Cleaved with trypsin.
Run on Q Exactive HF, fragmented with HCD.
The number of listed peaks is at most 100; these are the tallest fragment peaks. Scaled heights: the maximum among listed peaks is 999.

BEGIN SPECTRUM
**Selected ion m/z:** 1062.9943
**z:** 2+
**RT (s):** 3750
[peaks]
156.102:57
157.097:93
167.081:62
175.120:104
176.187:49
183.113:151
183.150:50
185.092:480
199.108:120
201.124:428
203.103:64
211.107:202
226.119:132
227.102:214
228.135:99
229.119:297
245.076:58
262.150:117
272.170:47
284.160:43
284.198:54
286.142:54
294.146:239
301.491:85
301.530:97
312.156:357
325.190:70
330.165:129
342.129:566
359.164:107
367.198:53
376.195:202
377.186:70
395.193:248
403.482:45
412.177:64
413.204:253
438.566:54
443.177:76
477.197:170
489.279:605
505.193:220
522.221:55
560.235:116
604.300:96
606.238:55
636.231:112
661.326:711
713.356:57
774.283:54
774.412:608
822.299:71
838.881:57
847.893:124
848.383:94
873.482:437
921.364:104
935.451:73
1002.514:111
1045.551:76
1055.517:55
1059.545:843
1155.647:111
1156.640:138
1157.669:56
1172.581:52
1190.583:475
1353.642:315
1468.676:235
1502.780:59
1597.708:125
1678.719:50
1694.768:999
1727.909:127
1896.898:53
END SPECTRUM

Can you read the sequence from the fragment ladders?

Charge 2+ and m/z 1062.9943 put the neutral mass of the precursor at 2123.974 Da.

Reading the y ions from the C-terminus, with water plus a proton (19.018) as the start:
y1 175.120: +156.102 = R
y2 262.150: +87.030 = S
y3 376.195: +114.045 = N
y4 489.279: +113.084 = L/I
y5 604.300: +115.021 = D
y6 661.326: +57.026 = G
y7 774.412: +113.086 = L/I
y8 873.482: +99.070 = V
y9 1002.514: +129.032 = E
y10 1059.545: +57.031 = G
y11 1190.583: +131.038 = M
y12 1353.642: +163.059 = Y
y13 1468.676: +115.034 = D
y14 1597.708: +129.032 = E
y15 1694.768: +97.060 = P
Step from the final y ion to the whole peptide (MH+): 430.21 = an open gap

Reading from the N-terminal end, the b series starts at a proton (1.007):
b2 229.119: +228.112 = a gap (could be D + L/I, or E + V, or M + P, in either order)
b3 330.165: +101.046 = T

Between the cleavages of b 330.165 and y 1694.768, by the precursor mass: 101.06 = T

Result: <gap 228.112>TTPEDYMGEVLGDLNSR, incomplete where a mass is shown. Leu and Ile weigh the same, so both are written L.

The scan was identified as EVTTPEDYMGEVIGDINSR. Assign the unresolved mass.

The gap of 228.112 is EV, calculated 228.111.
Its calculated mass is 2123.968 Da, and the precursor gives 2123.974.

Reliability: 0.99
Fragment ions: y(1) +R 175.120 | y(2) +S 262.150 | y(3) +N 376.195 | y(4) +I 489.279 | y(5) +D 604.300 | y(6) +G 661.326 | y(7) +I 774.412 | y(8) +V 873.482 | y(9) +E 1002.514 | y(10) +G 1059.545 | y(11) +M 1190.583 | y(12) +Y 1353.642 | y(13) +D 1468.676 | y(14) +E 1597.708 | y(15) +P 1694.768 | y(15)++ 847.893 | y(17) +TT 1896.898 | b(2) +EV 229.119 | b(3) +T 330.165 | y(3)-NH3 359.164 | y(11)-H2O 1172.581 | y(15)-H2O++ 838.881 | b(2)-H2O 211.107 | b(3)-H2O 312.156 | b(4)-H2O 413.204 | a(2) 201.124 | TT-H2O internal 185.092 | TP internal 199.108 | TT internal 203.103 | PE internal 227.102 | IN internal 228.135 | ED internal 245.076 | GEV internal 286.142 | PED internal 342.129 | TPED internal 443.177 | PEDY internal 505.193 | PEDYM internal 636.231